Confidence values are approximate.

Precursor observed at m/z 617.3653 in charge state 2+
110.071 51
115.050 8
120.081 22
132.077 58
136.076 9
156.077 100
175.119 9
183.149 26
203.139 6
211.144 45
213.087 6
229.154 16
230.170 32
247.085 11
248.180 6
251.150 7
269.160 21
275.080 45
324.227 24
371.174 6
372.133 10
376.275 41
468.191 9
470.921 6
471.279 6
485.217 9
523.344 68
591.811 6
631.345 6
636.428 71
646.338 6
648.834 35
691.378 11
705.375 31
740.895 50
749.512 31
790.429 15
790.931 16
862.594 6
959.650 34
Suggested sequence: NC(cam)PLIIFK(tmt) - very high
PTMs: carbamidomethylation on C2 and a TMT 6/10/11-plex tag on K8; Mass error: +0.5 ppm; Cleavages seen: 6 of 7; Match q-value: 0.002; From protein: DUF169 domain-containing protein (DQK91_10965, A0A6P1ZIZ5); Measured neutral mass: 1232.716 Da; Residues whose order the peaks leave open: N1-C2
Peak labels: 376.28 y(1) | 523.34 y(2) | 636.43 y(3) | 749.51 y(4) | 862.59 y(5) | 959.65 y(6) | 275.08 b(2) | 372.13 b(3) | 485.22 b(4) | 468.19 b(4)-NH3 | 247.09 a(2) | 324.23 int. PLI | 371.17 int. C(cam)PL | 120.08 imm. F | 230.17 intact tag

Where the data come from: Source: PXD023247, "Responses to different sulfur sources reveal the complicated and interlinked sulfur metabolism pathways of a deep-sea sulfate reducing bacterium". The analysed material came from Oceanidesulfovibrio marinus. Sample conditions: run type: fraction series; strain: CS1; material: cells. Protease: trypsin. Instrument = Q Exactive Plus; fragmentation = HCD.